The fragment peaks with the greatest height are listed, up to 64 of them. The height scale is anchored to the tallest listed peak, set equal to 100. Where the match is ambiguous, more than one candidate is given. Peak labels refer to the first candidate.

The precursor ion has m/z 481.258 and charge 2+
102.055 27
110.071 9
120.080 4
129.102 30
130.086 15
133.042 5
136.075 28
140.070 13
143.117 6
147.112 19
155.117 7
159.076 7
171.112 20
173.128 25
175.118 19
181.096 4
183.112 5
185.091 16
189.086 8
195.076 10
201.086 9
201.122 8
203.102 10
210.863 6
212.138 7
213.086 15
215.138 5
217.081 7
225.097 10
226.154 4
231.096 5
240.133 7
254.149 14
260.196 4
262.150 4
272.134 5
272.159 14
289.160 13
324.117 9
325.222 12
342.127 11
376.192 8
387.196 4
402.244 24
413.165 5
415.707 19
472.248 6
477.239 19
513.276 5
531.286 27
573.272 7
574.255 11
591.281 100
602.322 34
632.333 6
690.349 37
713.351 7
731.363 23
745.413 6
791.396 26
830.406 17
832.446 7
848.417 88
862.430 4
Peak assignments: 175.118 y1 +R, 262.150 y2 +S, 376.192 y3 +N, 477.239 y4 +T, 591.281 y5 +N, 690.349 y6 +V, 791.396 y7 +T, 848.417 y8 +G, 171.112 b2 +IG, 272.159 b3 +T, 573.272 y5-H2O, 574.255 y5-NH3, 387.196 y7-H2O++, 830.406 y8-H2O, 415.707 y8-H2O++, 254.149 b3-H2O, 143.117 a2, 472.248 precursor-H2O++, 159.076 int(GT), 173.128 int(TV-CO), 183.112 int(TV-H2O), 201.122 int(TV)
Best hit: IGTVNTNSR - near certain, 99%
PTMs: none | Calculated monoisotopic mass: 960.4989 Da | Bond coverage: 8 of 8 | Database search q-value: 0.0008 | Source protein: Protocadherin-like protein (LOC116305383, A0A6P8IZC5)

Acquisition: The sample was taken from Actinia fragacea. Conditions of this sample: extract: SDT buffer protein extract, trypsin digest. Proteins were subjected to digestion with trypsin. Spectra from Q Exactive HF.